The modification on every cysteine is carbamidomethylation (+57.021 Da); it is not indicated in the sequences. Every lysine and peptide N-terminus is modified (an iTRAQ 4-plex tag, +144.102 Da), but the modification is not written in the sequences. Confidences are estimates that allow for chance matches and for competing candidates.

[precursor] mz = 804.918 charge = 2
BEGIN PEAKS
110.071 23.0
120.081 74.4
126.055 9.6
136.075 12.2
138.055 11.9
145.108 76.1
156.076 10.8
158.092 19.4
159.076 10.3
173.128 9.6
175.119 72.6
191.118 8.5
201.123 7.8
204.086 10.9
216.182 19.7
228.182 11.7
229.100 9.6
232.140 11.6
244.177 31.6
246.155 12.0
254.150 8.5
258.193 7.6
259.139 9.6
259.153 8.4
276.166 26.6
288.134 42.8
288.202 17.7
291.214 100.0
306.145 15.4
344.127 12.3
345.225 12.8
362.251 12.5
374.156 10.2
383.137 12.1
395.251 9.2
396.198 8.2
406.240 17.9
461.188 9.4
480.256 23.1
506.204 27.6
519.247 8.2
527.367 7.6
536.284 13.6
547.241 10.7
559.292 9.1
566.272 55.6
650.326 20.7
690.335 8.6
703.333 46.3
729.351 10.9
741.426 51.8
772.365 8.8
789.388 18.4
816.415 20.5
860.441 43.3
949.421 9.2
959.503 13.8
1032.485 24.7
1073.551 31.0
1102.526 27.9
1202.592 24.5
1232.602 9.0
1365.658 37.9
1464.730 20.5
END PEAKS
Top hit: VYENVGLMQQQR, secure
Elemental formula: C66[13C]3H113N20[15N]O21S; Theoretical neutral mass: 1607.8212 Da; Backbone bonds with an ion: 8 of 11; Organism: Mus musculus; Stretches of unproven order: G6-L7
Matched peaks: 136.08 = Y immonium | 145.11 = tag ion | 158.09 = y1-NH3 | 175.12 = y1 | 216.18 = a1 | 244.18 = b1 | 480.26 = y8++ | 536.28 = b3 | 559.29 = y4 | 650.33 = b4 | 690.34 = y5 | 789.39 = b6-NH3 | 860.44 = y7 | 959.50 = y8 | 1073.55 = y9 | 1202.59 = y10 | 1365.66 = y11

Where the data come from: Taxon: Mus musculus. Experimental condition: material: sperm; itraq mix: Cmtm4 knockout and wild type. The peptides come from proteins digested with trypsin. The instrument in this experiment was Q Exactive.